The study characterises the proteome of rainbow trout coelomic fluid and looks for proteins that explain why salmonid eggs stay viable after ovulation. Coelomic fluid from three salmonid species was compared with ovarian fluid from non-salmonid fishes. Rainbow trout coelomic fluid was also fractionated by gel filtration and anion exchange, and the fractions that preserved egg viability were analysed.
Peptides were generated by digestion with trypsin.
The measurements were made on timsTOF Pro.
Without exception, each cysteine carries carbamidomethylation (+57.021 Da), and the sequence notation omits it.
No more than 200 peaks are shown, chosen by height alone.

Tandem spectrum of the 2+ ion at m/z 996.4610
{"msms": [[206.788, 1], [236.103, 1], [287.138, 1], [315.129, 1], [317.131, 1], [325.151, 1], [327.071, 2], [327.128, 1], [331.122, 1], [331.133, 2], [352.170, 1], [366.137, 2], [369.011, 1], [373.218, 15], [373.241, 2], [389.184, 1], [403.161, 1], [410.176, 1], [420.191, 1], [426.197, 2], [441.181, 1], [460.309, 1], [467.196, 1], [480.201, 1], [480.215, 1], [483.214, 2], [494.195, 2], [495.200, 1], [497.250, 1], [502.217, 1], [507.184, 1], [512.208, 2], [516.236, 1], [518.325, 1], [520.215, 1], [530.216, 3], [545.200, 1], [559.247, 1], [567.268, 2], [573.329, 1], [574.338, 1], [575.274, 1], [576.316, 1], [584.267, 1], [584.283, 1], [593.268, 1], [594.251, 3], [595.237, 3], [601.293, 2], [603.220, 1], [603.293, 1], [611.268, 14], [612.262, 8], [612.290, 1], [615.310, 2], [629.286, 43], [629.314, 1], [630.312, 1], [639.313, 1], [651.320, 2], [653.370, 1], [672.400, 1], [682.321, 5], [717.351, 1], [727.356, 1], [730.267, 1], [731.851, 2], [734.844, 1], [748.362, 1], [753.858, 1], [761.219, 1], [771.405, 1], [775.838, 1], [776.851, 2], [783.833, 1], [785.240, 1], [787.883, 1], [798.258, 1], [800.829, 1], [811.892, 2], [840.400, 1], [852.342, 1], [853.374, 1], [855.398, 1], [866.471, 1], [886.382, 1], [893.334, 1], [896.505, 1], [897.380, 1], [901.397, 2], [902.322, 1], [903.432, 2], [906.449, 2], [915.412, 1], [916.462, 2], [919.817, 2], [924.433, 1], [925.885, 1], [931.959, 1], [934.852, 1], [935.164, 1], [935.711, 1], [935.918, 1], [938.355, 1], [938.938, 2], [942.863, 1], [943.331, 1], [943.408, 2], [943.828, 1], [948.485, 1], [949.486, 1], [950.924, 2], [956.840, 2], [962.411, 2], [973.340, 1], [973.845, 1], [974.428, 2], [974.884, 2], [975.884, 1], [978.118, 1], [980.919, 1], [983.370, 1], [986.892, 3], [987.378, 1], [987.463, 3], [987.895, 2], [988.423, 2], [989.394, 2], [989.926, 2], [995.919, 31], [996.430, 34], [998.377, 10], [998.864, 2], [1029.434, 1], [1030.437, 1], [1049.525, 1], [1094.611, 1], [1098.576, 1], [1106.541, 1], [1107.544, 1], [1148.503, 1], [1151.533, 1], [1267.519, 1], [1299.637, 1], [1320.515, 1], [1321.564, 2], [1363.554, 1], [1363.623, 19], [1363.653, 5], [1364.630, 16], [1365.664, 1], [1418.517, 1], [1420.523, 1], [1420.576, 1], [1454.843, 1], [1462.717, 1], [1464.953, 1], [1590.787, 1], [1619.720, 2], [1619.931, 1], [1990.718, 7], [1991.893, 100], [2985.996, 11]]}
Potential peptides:
1) ADQSQVPCGTEM(+15.99)VTVPTR: good
Modified residues: oxidation on M12 | Formula: C80H134N24O31S2 | Error: -0.7 ppm | Matched intensity: 30% | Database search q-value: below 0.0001 | Order taken from the database: A1-D2, S4-Q5, P7-C8, E11-M12, T14-V15, P16-R18
Marked peaks: 629.286: b6, 1363.623: y12, 1364.630: y12 M+1, 373.218: y3, 611.268: b6-H2O, 612.262: b6-NH3, 682.321: y12++, 530.216: b5, 987.463: precursor-H2O++, 601.293: a6, 903.432: y16++, 731.851: y13++, 1619.720: b15, 512.208: b5-H2O, 943.408: b9, 1049.525: y9, 287.138: a3, 1462.717: y13, 948.485: y8, 672.400: y6, 1299.637: y12-CH4SO, 545.200: int(PCGTE), 573.329: y5, 949.486: y8 M+1, 1107.544: y10 M+1, 1320.515: b12, 1106.541: y10, 315.129: b3, 886.382: b8, 331.122: int(DQS)